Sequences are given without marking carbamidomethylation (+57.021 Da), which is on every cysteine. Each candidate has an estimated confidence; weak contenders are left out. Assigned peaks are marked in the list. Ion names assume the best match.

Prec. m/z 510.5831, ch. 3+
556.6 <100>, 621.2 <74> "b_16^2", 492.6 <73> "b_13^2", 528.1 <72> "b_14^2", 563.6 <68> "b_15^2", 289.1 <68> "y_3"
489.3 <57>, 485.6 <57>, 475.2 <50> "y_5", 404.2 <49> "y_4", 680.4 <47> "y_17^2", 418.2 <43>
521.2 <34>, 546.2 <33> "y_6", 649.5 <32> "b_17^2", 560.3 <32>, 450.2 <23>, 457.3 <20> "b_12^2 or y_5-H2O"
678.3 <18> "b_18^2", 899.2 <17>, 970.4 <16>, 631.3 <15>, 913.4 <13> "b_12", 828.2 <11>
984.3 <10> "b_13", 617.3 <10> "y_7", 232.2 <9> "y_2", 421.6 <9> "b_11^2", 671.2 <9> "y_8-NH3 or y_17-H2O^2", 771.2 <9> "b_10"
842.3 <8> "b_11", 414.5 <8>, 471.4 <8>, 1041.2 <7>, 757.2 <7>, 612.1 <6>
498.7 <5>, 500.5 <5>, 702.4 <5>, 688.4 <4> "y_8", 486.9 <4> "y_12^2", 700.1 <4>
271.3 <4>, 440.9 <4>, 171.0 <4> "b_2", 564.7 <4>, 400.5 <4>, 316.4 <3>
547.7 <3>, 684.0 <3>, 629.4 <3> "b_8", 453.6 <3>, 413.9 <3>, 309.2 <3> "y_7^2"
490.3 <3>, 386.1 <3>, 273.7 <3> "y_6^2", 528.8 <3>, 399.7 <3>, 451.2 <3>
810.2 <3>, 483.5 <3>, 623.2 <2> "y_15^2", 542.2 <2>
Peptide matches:
* GLGGESGAAAAAAAADGGR (prob. 90%)
Calculated mass: 1528.7230 Da
Matched intensity: 58%
Bond coverage: 13 of 18
Neutral mass: 1528.727 Da
Order not shown by the fragments: G1-L2, E5-G7

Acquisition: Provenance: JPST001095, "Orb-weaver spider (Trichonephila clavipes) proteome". The sample material stems from Trichonephila clavipes. Proteomic characterisation of dragline silk from the orb-weaver spider Trichonephila clavipes. Three silk samples were each injected twice; there are no experimental groups. Experimental condition: material: dragline silk. The sample was digested using trypsin. The data come from LTQ Orbitrap. MS2 resolution: low (0.5 m/z tolerance).